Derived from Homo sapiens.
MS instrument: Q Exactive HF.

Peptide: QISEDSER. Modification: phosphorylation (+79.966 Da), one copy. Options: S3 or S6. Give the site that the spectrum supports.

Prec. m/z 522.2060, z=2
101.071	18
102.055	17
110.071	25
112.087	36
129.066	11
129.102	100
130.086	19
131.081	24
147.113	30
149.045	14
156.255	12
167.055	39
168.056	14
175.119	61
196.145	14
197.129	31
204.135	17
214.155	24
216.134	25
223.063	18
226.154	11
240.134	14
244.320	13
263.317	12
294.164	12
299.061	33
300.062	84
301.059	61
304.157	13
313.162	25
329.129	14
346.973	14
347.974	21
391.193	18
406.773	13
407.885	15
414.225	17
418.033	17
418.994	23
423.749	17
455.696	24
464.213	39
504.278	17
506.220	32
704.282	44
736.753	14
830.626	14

The modification must be on S3, not on S6, to fit y3 at 391.193 and y4 at 506.220. site: S3 | peptide: QIS[Phospho]EDSER.

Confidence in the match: 99%
Fragment annotation: 175.119 (y1) | 304.157 (y2) | 391.193 (y3) | 506.220 (y4) | 704.282 (y6-H3PO4) | 101.071 (a1) | 214.155 (a2) | 102.055 (immonium E) | 112.087 (immonium R-NH3)